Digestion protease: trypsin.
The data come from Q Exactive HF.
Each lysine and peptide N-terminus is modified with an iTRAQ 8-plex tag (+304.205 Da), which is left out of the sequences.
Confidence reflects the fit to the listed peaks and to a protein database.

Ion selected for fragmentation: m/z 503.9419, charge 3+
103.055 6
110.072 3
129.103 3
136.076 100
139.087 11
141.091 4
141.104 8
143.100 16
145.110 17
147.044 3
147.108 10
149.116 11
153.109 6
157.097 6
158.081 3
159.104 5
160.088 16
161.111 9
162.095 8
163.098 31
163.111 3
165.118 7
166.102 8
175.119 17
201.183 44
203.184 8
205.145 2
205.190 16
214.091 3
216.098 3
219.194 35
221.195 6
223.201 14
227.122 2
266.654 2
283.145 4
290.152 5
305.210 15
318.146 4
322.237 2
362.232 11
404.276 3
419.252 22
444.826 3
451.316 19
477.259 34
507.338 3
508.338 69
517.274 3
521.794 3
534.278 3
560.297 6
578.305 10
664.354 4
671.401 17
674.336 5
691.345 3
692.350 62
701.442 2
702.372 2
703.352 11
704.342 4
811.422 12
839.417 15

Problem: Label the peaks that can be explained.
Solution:
451.316 → y1 +K
508.338 → y2 +G
671.401 → y3 +Y
362.232 → b1 +G
477.259 → b2 +D
578.305 → b3 +T
692.350 → b4 +N
839.417 → b5 +F
560.297 → b3-H2O
674.336 → b4-H2O
664.354 → a4
811.422 → a5
216.098 → int. TN
136.076 → imm(Y)
305.210 → tag ion

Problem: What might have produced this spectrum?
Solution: GDTNFYGK (0.99)

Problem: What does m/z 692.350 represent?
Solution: m/z 692.350 represents b4, namely the first 4 residues (GDTN), charge 1+.